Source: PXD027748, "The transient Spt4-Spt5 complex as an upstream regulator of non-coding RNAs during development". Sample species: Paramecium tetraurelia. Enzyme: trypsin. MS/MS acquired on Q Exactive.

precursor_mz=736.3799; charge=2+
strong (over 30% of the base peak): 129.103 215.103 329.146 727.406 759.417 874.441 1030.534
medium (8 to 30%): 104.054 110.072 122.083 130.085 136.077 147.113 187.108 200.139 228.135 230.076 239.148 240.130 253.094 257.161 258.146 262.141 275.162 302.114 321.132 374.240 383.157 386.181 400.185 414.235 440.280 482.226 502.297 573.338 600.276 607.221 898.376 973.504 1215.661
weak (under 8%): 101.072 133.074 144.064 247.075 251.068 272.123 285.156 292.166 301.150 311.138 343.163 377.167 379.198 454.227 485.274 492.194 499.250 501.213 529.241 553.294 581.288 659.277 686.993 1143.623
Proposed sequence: VDNLGVDWAQVQK
Reliability: confident
Mods: none
Molecular formula: C65H102N18O21
Calculated mass: 1470.7467 Da
Measured neutral mass: 1470.745 Da
Stretches of unproven order: V1-D2, V11-Q12
Interpreted peaks:
101.072 → immonium Q
129.103 → y1-18
130.085 → y1-17
147.113 → y1
187.108 → a2
200.139 → int. NL-28
215.103 → b2
228.135 → int. NL
230.076 → int. DN
257.161 → y2-18
258.146 → y2-17
272.123 → int. GVD
285.156 → int. NLG
301.150 → a3
302.114 → int. DW
311.138 → b3-18
329.146 → b3
343.163 → int. DNL
374.240 → y3
386.181 → int. WAQ
400.185 → int. DNLG
482.226 → b5-17
485.274 → y4-17
499.250 → b5
501.213 → int. DWAQ
502.297 → y4
573.338 → y5
581.288 → b6-17
759.417 → y6
874.441 → y7
973.504 → y8
1030.534 → y9
1143.623 → y10